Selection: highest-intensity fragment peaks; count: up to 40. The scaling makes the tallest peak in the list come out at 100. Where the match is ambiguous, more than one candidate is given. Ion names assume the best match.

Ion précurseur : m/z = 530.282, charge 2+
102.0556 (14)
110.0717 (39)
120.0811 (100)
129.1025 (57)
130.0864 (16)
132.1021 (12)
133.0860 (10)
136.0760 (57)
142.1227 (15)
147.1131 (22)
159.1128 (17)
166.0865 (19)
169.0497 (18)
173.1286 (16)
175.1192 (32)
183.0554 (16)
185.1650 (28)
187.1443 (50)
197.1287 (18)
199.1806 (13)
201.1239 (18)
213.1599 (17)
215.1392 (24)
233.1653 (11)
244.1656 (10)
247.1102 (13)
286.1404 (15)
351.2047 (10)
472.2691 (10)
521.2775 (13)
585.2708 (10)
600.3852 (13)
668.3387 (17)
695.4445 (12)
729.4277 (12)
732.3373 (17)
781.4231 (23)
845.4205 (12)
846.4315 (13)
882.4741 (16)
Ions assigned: y1+ (147.1131) | y3+ (351.2047) | y5+ (585.2708) | y6+ (732.3373) | y7+ (845.4205) | b2+ (215.1392) | y1-H2O+ (129.1025) | y1-NH3+ (130.0864) | y6-CH4SO+ (668.3387) | y7-CH4SO+ (781.4231) | y8-CH4SO+ (882.4741) | b2-H2O+ (197.1287) | a2+ (187.1443) | prec-H2O++ (521.2775) | immonium F (120.0811)
Leading candidate: ITLFSM(+15.99)GFK (very strong)
PTMs: oxidation on M6
Molecular formula: C50H78N10O13S
Calculated monoisotopic mass: 1058.5471 Da
Matched intensity: 48%
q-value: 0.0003
From protein: Relative of woc, isoform C (row, A0A0B4KER0)
Organism: Drosophila melanogaster
Precursor neutral mass: 1058.549 Da

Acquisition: Source organism: Drosophila melanogaster. Proteins were digested with trypsin. Recorded with HCD fragmentation (instrument: Q Exactive).